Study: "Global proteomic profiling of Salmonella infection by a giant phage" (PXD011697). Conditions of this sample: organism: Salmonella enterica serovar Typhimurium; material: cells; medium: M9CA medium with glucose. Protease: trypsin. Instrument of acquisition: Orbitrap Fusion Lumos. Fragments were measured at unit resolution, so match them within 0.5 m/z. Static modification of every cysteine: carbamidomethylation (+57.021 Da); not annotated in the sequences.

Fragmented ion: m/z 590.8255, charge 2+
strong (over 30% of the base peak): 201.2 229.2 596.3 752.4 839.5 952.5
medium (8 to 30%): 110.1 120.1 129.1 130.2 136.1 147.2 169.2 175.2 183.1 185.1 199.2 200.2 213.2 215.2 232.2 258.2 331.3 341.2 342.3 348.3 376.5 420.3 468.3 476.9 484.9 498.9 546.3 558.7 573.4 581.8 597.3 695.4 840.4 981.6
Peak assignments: 175.2 [y1], 232.2 [y2], 331.3 [y3], 596.3 [y6], 695.4 [y7], 348.3 [y7(2+)], 752.4 [y8], 839.5 [y9], 420.3 [y9(2+)], 952.5 [y10], 476.9 [y10(2+)], 229.2 [b2], 342.3 [b3], 201.2 [a2], 468.3 [y4 or b5-H2O], 581.8 [prec-H2O(2+)], 110.1 [immonium H], 597.3 [y6 iso1], 840.4 [y9 iso1]
Top hit: DIISGVGAHVGR (confident)
Modifications: none
Elemental formula: C50H85N17O16
Monoisotopic mass: 1179.6360 Da
Error: +0.4 ppm
Intensity explained: 67%
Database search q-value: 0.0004
Observed mass: 1179.636 Da
Order taken from the database: D1-I2, G7-H9